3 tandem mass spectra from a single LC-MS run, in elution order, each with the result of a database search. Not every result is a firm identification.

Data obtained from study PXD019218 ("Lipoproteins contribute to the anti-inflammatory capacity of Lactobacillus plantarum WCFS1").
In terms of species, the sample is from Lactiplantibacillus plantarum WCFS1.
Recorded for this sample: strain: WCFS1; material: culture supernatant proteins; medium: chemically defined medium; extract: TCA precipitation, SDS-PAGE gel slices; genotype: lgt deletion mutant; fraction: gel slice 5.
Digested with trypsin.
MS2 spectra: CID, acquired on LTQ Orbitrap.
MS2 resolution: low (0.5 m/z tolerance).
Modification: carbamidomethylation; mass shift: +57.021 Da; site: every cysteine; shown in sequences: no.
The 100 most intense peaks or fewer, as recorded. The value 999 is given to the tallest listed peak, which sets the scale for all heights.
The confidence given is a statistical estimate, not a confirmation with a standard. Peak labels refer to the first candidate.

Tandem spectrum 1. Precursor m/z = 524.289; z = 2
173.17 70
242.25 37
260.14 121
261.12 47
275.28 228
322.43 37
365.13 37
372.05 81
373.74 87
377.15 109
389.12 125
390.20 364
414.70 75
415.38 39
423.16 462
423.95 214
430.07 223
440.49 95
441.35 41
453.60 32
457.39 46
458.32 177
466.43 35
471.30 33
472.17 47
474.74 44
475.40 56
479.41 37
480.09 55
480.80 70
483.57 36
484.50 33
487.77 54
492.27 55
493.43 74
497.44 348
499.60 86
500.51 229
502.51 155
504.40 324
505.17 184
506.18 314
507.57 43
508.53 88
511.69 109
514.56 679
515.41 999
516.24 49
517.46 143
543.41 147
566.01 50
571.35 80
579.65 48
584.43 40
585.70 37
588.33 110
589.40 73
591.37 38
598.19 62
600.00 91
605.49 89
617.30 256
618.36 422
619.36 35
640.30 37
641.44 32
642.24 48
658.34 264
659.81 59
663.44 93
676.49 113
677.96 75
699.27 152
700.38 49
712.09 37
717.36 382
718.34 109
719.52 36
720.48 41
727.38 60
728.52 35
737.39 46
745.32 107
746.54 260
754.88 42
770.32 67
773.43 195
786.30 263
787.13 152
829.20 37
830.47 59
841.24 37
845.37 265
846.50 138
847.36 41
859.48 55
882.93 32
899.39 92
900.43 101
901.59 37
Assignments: y3 at 275.28, y7^2 at 373.74, y4 at 390.20, prec-H2O^2 at 515.41, b5 at 543.41, y6 at 618.36, y6 M+1 at 619.36, b6-H2O at 640.30, b6 at 658.34, y7 at 746.54, b7 at 773.43, b8 at 830.47, y8 at 859.48
Proposed peptide: STIKIDN(deam)GAK (0.99)
Species: Lactiplantibacillus plantarum

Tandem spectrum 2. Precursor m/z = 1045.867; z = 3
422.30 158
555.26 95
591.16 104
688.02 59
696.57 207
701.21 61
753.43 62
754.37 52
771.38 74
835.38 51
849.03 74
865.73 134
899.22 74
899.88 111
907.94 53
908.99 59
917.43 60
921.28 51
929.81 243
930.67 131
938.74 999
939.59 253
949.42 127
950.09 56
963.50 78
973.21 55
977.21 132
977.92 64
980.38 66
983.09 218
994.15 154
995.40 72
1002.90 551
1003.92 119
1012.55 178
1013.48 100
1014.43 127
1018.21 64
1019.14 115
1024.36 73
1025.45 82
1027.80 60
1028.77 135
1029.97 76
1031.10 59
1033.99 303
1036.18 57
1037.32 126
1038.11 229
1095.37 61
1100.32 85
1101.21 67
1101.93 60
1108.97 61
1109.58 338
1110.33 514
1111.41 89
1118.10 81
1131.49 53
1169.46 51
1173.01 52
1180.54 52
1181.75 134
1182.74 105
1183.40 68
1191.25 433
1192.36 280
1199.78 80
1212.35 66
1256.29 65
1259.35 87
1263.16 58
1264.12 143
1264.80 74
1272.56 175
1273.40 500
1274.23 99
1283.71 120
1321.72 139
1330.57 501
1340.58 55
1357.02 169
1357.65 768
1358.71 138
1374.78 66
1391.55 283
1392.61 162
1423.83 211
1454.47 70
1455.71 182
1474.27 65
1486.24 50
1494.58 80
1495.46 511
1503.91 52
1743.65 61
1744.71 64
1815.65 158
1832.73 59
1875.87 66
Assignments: y3 at 422.30, y9^2 at 555.26, b5 at 591.16, y12^2 at 696.57, y6-H2O at 753.43, y6 at 771.38, b7 at 917.43, y16^2 at 938.74, y17-H2O^2 at 994.15, y17^2 at 1002.90, y8 at 1012.55, y8 M+1 at 1013.48, b17^2 at 1014.43, y9 at 1109.58, y19^2 at 1110.33, b9 at 1131.49, y10 at 1180.54, y20^2 at 1191.25, b10 at 1259.35, y21-H2O^2 at 1264.12, y21^2 at 1273.40, y22-H2O^2 at 1321.72, y22^2 at 1330.57, b23^2 at 1357.65, y12-NH3 at 1374.78, y12 at 1391.55, y12 M+1 at 1392.61, y23^2 at 1423.83, y24^2 at 1474.27, b25-H2O^2 at 1486.24, b25^2 at 1495.46
Proposed peptide: TSTWDYYITKPSWN(deam)PNAPLKFSDFKK (0.65); or TSTWDYYITKPSWNPN(deam)APLKFSDFKK (0.20); or TSTWDYYITKPSWNPNAPLKFSDFKK as its M+1 isotope (0.05)
Species: Lactiplantibacillus plantarum

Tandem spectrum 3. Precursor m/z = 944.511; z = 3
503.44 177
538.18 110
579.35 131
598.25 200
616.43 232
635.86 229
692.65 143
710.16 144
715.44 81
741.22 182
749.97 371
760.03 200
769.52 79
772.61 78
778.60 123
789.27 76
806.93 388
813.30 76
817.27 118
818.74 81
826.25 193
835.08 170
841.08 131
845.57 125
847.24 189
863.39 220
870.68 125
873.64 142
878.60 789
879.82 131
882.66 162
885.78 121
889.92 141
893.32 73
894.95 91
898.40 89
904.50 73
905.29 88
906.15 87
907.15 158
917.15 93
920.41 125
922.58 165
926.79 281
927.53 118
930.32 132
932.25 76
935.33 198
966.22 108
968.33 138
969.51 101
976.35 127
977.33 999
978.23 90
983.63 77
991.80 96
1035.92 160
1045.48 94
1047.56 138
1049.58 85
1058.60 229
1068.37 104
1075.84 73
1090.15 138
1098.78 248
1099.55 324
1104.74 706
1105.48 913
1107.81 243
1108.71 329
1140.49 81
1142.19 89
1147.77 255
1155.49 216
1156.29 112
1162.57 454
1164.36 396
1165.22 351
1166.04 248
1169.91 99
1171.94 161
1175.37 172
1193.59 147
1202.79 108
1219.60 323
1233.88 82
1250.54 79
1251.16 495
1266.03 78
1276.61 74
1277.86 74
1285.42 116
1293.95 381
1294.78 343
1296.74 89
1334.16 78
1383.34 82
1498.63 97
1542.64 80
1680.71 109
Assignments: b11^2 at 579.35, y6-H2O at 598.25, y6 at 616.43, b12^2 at 635.86, b13^2 at 692.65, y7 at 715.44, b14^2 at 749.97, b15^2 at 806.93, b16^2 at 835.08, b17^2 at 863.39, y8 at 878.60, b8 at 898.40, b18^2 at 920.41, b19^2 at 977.33, b20^2 or a10 at 1058.60, y22-H2O^2 at 1104.74, y10 at 1105.48, b11-NH3 at 1140.49, y11 at 1162.57, b22^2 at 1164.36, y12 at 1219.60, b24^2 at 1250.54, b25^2 at 1293.95, b14 at 1498.63
Proposed peptide: TYLLNHGVSTAIIDLGGNIYVLGDSPK as its M+1 isotope (0.99)
Species: Lactiplantibacillus plantarum